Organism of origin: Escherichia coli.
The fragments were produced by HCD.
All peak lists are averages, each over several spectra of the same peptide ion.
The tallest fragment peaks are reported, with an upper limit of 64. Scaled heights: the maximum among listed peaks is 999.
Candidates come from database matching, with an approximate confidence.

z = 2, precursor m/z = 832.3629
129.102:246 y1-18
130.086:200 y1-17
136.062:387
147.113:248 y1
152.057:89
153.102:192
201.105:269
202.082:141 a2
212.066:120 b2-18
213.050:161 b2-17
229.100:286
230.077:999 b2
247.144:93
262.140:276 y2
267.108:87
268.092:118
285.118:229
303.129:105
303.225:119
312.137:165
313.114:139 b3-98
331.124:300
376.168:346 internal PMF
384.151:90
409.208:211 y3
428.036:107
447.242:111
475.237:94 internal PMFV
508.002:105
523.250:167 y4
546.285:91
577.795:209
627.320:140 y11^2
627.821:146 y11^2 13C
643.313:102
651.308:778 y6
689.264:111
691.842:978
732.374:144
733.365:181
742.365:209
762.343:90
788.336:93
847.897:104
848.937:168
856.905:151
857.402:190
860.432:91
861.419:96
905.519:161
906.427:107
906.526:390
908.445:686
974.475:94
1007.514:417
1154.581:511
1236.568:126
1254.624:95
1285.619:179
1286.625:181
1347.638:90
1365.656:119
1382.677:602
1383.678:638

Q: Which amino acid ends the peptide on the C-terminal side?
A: K, lysine.

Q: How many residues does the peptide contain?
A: The peptide is 14 residues long.

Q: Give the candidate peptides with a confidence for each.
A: DNT(ph)PMFVKGANFDK
Est. probability: 0.99

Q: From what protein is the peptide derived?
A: Glyceraldehyde-3-phosphate dehydrogenase A (gapA, P0A9B2), residues 125 to 138.